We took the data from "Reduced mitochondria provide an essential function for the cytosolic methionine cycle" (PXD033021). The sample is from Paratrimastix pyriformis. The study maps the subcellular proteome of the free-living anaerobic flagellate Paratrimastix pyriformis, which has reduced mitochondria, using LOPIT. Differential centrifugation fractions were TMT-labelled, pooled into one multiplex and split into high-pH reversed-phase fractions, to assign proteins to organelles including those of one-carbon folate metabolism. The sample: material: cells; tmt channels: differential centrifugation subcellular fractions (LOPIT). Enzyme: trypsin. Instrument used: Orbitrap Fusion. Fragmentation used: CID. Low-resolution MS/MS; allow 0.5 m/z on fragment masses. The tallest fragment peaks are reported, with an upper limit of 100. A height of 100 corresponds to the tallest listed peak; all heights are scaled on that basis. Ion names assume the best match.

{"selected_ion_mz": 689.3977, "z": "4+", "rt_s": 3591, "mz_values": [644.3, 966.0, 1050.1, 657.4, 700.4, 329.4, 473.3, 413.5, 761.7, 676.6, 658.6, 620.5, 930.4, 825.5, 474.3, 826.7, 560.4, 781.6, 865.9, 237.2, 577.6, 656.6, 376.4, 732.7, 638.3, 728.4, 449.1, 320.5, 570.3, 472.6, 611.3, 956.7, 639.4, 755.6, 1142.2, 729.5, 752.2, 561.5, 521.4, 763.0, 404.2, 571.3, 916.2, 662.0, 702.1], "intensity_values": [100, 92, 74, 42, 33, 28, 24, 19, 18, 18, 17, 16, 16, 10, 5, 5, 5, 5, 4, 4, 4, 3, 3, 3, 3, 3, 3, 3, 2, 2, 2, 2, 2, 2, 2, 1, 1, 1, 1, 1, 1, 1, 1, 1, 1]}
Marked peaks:
  237.2 y2++
  329.4 y4++
  376.4 y1
  413.5 y6++
  473.3 y2
  474.3 y2 iso1
  560.4 y3
  561.5 y3 iso1
  620.5 b10+++
  644.3 b11+++
  657.4 y4
  658.6 y4 iso1
  676.6 b12+++
  700.4 b13+++
  728.4 y5
  729.5 y5 iso1
  761.7 b15+++
  781.6 b7++
  825.5 y6
  826.7 y6 iso1
  930.4 b10++
  966.0 b11++
Ranked matches: {"(+229.16)-EK(+229.16)K(+229.16)EEETPAEAPAPSPK(+229.16)": "firm"}
Mods: a TMT 6/10/11-plex tag on the N-terminus, a TMT 6/10/11-plex tag on K2, a TMT 6/10/11-plex tag on K3 and a TMT 6/10/11-plex tag on K17
Calculated monoisotopic mass: 2753.5623 Da
Explained intensity: 80%
Bond coverage: 8 of 16
From protein: C2H2-type domain-containing protein (PAPYR_4384, A0ABQ8UMF1)
Position in protein: 223-239
Species: Paratrimastix pyriformis